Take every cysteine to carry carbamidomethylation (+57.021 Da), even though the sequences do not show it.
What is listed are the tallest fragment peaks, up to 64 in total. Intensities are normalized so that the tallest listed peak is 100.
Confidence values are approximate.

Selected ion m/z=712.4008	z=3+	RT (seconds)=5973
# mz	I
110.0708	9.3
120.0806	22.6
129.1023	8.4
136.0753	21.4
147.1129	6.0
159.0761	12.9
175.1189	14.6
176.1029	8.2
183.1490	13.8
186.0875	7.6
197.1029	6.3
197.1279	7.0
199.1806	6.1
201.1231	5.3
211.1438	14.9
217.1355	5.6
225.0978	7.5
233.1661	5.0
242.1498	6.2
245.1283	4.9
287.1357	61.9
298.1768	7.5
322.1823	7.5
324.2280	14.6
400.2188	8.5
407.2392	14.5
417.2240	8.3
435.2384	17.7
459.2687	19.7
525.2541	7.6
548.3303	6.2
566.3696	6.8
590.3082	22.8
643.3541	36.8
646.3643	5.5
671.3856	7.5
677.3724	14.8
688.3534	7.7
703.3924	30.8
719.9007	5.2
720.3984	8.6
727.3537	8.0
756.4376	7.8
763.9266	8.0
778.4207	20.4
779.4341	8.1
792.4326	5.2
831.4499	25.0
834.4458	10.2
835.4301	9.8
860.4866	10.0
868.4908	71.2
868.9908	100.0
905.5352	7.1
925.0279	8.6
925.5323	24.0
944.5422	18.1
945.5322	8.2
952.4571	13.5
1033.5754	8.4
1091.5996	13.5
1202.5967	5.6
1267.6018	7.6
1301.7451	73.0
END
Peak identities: 175.1189 -> y1, 459.2687 -> y4, 590.3082 -> y5, 703.3924 -> y6, 831.4499 -> y7, 944.5422 -> y8, 1091.5996 -> y9, 1301.7451 -> y11, 719.9007 -> y12^2, 868.4908 -> y15^2, 925.0279 -> y16^2, 159.0761 -> b2, 287.1357 -> b3, 400.2188 -> b4, 834.4458 -> b8, 183.1490 -> int LP-CO, 186.0875 -> int GQ, 197.1029 -> int SH-CO, 201.1231 -> int LS, 211.1438 -> int LP, 225.0978 -> int SH, 242.1498 -> int QL, 298.1768 -> int PLS, 324.2280 -> int LPL, 435.2384 -> int PLSH, 110.0708 -> imm(H), 120.0806 -> imm(F), 720.3984 -> y12^2 isotope, 868.9908 -> y15^2 isotope
Candidates, best first:
  TGQLPLSHPLFLQLMGQVR [firm, 99%]
Share of listed intensity explained: 65%
Bonds covered: 12 of 18
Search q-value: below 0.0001
Species: Toxoplasma gondii
Neutral mass: 2134.181 Da
Order taken from the database: T1-G2, P5-S7, P9-L10, G16-V18

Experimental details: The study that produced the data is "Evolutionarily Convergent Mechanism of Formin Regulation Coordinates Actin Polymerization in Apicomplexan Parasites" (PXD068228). Source species: Toxoplasma gondii ME49. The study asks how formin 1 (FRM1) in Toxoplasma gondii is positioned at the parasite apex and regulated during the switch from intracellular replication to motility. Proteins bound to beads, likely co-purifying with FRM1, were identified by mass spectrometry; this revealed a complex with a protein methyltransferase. Recorded for this sample: strain: ME49; extract: in-gel tryptic digest. The digesting enzyme was trypsin. The instrument was Orbitrap Eclipse.